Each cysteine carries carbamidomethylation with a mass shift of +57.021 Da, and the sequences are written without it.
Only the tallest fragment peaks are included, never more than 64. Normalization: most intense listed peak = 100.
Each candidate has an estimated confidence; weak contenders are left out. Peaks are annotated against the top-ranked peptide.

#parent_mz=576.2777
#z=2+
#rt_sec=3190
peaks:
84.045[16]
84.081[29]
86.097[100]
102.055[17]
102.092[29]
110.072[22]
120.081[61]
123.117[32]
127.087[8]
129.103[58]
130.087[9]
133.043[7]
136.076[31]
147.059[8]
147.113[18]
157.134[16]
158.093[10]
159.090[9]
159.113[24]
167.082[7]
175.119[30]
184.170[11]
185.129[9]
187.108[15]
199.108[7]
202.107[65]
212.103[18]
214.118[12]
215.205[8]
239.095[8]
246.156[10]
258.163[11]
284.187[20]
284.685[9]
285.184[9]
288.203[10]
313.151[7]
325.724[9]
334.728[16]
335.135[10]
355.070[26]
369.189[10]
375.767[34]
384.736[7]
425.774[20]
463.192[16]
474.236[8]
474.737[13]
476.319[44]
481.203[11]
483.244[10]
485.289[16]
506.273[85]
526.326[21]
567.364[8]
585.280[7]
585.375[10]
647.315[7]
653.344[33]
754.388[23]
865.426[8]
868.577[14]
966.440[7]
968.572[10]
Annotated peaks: {"y1 +R": 175.119, "y4 +PSF": 506.273, "y5 +F": 653.344, "y6 +T": 754.388, "y8 2+ +PN": 483.244, "y1-NH3": 158.093, "y6-NH3 2+": 369.189, "y8-H2O 2+": 474.236, "y8-NH3 2+": 474.737, "b5-H2O": 481.203, "a1": 102.055, "internal PNT": 313.151, "immonium E-H2O": 84.045, "immonium F": 120.081}
Best match: EGPNTFPSFR [very high, 99%]
PTMs: none | Calculated mass: 1150.5407 Da | Precursor mass error: +0.1 ppm | Bond coverage: 5 of 9 | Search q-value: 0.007 | Protein: Plastid lipid-associated protein/fibrillin conserved domain-containing protein (Esi_0035_0130, D7FYX5) | Protein positions: 254-263 | Measured neutral mass: 1150.541 Da

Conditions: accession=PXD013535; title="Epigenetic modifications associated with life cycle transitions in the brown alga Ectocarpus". The sample was sourced from Ectocarpus siliculosus. Conditions of this sample: strain: Ec32; material: histones from isolated nuclei; extract: acid-extracted histones, SDS-PAGE gel band, protease digest. The protease used was trypsin. Which instrument and fragmentation? Q Exactive HF-X and HCD.